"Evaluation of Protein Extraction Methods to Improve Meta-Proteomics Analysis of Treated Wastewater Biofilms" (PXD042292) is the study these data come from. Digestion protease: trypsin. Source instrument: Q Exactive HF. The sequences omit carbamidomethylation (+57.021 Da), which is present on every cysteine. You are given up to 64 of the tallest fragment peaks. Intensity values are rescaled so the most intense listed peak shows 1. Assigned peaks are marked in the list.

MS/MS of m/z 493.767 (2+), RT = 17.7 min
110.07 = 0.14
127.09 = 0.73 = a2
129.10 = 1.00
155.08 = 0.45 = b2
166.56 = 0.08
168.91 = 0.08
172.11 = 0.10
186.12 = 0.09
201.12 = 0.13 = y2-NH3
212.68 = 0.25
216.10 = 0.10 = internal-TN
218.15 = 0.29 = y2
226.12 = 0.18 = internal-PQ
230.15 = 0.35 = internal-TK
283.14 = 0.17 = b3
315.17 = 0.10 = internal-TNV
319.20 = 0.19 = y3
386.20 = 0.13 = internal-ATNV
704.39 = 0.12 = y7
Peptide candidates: {"GPQATNVTKA": 0.90}
Theoretical neutral mass: 985.5193 Da
Matched intensity: 63%
Bonds covered: 4 of 9
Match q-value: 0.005
Measured neutral mass: 985.519 Da